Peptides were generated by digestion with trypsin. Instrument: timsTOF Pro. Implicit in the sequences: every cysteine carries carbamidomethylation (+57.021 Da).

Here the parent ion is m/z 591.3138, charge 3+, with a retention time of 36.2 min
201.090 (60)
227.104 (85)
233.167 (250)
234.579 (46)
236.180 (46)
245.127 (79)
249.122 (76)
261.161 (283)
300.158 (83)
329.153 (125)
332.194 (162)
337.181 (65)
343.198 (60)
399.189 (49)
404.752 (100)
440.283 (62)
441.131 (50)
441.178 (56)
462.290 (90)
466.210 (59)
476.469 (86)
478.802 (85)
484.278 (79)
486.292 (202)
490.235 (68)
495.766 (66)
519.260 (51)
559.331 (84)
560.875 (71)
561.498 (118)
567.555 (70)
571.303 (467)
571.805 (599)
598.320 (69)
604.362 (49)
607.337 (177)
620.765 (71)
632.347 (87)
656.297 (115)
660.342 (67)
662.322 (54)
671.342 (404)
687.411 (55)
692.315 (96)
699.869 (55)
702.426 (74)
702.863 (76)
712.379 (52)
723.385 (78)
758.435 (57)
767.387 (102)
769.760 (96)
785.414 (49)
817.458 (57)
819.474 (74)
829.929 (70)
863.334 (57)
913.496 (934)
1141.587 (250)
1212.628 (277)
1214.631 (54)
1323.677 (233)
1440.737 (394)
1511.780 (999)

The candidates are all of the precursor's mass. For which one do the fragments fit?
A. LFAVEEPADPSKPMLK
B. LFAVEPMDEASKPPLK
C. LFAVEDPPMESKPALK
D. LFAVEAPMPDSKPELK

Best fit: D
The counts of b and y ions that match are 7 for A, 7 for B, 7 for C and 11 for D.

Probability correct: 99%
What each peak is: y4 486.292, y8 913.496, y10 +PM 1141.587, y10^2 571.303, y11 +A 1212.628, y12^2 +E 671.342, y13 +V 1440.737, y14 +A 1511.780, y15^2 +F 829.929, b2 +LF 261.161, b3 +A 332.194, y12-H2O 1323.677, y12-H2O^2 662.322, a2 233.167, int(PE) 227.104, int(AVE) 300.158, int(PMPD) 441.178, y10^2+i 571.805